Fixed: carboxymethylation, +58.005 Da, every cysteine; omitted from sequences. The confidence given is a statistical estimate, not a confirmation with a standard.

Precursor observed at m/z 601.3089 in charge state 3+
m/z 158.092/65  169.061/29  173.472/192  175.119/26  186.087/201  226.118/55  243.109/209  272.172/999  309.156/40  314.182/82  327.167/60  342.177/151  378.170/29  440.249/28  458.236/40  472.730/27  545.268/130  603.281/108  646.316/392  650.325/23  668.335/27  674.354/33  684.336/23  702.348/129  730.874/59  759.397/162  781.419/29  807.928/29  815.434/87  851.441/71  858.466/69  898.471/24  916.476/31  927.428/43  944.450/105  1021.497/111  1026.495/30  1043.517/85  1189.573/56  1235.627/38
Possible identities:
* NAGVPQTLM(diox)VITSADPR, probability 0.90
Modifications: dioxidation on M9 | Chemical formula: C75H128N22O27S | Calculated monoisotopic mass: 1800.9040 Da | Precursor mass error: +0.5 ppm | Share of listed intensity explained: 86% | Bond coverage: 13 of 16 | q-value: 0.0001 | Precursor neutral mass: 1800.905 Da | Order not shown by the fragments: N1-A2, P5-Q6, A14-D15
Fragment ions:
m/z 158.092/65[a2]  169.061/29[b2-NH3]  173.472/192[unknown]  175.119/26[y1]  186.087/201[b2]  226.118/55[internal PQ]  243.109/209[b3]  272.172/999[y2]  309.156/40[internal PQT-H2O]  314.182/82[a4]  327.167/60[internal PQT]  342.177/151[b4]  378.170/29[internal TLM(diox)]  440.249/28[internal PQTL]  458.236/40[y4]  472.730/27[unknown]  545.268/130[y5]  603.281/108[internal PQTLM(diox)]  646.316/392[y6]  650.325/23[b7-H2O]  668.335/27[b7]  674.354/33[unknown]  684.336/23[unknown]  702.348/129[internal PQTLM(diox)V]  730.874/59[y13++]  759.397/162[y7]  781.419/29[b8]  807.928/29[unknown]  815.434/87[unknown]  851.441/71[unknown]  858.466/69[y8]  898.471/24[unknown]  916.476/31[unknown]  927.428/43[b9-NH3]  944.450/105[b9]  1021.497/111[y9]  1026.495/30[b10-NH3]  1043.517/85[b10]  1189.573/56[unknown]  1235.627/38[y11]

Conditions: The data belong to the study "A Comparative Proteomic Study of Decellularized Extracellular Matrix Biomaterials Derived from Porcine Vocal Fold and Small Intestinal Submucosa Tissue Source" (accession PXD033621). The biological source of the sample is Sus scrofa. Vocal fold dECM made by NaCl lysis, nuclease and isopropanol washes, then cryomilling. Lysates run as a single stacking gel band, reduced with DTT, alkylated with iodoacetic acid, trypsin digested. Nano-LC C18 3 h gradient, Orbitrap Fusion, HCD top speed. Conditions of this sample: material: small intestinal submucosa; treatment: decellularized (commercial). Cleaved with trypsin. The instrument in this experiment was Orbitrap Fusion.